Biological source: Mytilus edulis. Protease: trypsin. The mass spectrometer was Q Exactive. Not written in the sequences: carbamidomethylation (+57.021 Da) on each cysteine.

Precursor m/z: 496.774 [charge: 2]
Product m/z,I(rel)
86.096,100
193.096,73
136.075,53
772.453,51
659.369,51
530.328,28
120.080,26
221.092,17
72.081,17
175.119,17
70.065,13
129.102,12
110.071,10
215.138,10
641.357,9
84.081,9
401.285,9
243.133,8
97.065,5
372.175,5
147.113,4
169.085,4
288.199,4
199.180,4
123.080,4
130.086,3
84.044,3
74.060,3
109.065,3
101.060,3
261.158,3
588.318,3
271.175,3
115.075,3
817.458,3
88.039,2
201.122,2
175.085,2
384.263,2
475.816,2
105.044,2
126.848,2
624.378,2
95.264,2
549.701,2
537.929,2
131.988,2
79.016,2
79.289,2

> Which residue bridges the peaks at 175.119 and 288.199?
Peak-to-peak difference 113.080; matches leucine or isoleucine (L/I), residue mass 113.084.

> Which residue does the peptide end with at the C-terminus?
Arginine, R.

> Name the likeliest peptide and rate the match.
GYLEEILR
Match confidence: near certain

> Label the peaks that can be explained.
84.044 is E-H2O immonium; 86.096 is L/I immonium; 136.075 is Y immonium; 175.119 is y1; 193.096 is a2; 215.138 is internal LE-CO; 221.092 is b2; 243.133 is internal LE; 271.175 is y2-NH3; 288.199 is y2; 372.175 is internal LEE; 384.263 is y3-NH3; 401.285 is y3; 530.328 is y4; 641.357 is y5-H2O; 659.369 is y5; 772.453 is y6

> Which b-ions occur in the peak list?
b2.